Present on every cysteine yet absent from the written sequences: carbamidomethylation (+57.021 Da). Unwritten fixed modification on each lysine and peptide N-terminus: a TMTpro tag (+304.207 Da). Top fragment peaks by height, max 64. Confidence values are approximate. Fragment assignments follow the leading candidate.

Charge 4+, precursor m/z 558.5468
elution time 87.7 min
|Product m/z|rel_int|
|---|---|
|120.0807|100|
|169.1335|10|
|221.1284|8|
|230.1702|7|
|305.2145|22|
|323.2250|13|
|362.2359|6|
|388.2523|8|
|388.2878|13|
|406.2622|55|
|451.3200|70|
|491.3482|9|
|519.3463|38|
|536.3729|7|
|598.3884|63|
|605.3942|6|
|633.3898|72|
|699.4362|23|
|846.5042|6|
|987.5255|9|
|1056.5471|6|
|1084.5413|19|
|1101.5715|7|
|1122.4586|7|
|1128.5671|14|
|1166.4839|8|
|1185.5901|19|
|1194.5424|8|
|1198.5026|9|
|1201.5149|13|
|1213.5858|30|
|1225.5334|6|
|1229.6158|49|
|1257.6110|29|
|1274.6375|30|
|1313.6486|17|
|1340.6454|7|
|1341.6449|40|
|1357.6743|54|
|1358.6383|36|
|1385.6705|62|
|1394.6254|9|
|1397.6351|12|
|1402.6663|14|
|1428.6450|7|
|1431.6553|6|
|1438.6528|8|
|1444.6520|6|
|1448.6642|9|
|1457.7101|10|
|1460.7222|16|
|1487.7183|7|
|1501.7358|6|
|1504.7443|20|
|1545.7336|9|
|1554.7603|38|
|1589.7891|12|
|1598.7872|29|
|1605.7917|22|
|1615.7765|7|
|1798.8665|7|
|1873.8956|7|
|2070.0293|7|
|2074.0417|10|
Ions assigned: imm(F) at 120.08 | b(3) at 633.39 | y(1) at 451.32 | y(2) at 598.39 | b(9) at 1385.67 | b(1) at 406.26 | a(9) at 1357.67 | a(8) at 1229.62 | b(2) at 519.35 | b(8) at 1257.61 | y(10) at 1598.79 | y(3) at 699.44 | tag ion at 305.21 | y(8) at 1402.67 | a(2) at 491.35 | b(11)-H2O at 1615.78 | a(3) at 605.39 | y(4) at 846.50 | y(9) at 1501.74
Candidate: TLNPVFNEQFTFK plus a calcium ion in place of two protons (+37.947 Da), site not determined, 90%
Source protein: Synaptotagmin-1 (Syt1, P21707) | Protein positions: 201-213 | Species: Rattus norvegicus | Neutral mass: 2230.158 Da

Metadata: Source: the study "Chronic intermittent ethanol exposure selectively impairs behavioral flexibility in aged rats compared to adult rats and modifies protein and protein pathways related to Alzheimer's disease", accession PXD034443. The analysed material came from Rattus norvegicus. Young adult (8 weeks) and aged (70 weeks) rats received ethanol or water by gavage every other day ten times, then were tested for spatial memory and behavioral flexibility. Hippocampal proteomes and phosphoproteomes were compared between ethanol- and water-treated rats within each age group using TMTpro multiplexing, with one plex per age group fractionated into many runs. Conditions of this sample: material: hippocampus; time: aged (70 weeks old at start); tmt mix: ethanol gavage and water gavage rats; fraction: 14. Digestion of the proteins employed trypsin. These spectra were measured on Q Exactive HF.